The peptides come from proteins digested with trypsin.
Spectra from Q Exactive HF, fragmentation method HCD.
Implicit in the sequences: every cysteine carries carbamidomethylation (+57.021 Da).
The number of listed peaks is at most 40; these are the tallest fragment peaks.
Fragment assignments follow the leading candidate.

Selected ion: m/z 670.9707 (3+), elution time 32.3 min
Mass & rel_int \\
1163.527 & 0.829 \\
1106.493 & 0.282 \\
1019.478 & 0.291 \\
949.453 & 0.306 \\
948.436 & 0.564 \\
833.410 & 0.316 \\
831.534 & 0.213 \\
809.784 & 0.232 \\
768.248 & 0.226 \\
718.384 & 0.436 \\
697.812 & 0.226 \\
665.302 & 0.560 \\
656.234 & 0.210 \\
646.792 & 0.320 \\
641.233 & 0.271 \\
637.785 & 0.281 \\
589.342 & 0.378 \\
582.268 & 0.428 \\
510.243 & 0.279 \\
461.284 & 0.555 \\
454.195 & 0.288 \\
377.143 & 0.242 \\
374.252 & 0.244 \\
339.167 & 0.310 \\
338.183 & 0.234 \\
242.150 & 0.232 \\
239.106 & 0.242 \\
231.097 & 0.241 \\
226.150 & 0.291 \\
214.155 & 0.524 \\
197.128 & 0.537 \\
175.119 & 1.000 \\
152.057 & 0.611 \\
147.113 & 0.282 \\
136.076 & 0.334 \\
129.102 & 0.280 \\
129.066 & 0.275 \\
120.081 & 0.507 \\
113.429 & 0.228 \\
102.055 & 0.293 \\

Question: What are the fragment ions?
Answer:
175.119	y1 +R
374.252	y3 +AK
461.284	y4 +S
589.342	y5 +Q
718.384	y6 +E
833.410	y7 +D
948.436	y8 +D
1019.478	y9 +A
510.243	y9++
1163.527	y11 +GS
582.268	y11++
646.792	y12++ +E
242.150	b2 +QL
637.785	y12-H2O++
338.183	b3-H2O
339.167	b3-NH3
454.195	b4-NH3
214.155	a2
665.302	p-NH3+++
231.097	int. TE
377.143	int. NDF
102.055	imm E
120.081	imm F

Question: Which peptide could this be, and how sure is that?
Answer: QLNDFTEGSADDEQSAKR (secure)

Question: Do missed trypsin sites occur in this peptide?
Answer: Missed cleavages: 1; C-terminal to K17.

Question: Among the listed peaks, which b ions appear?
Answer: b2.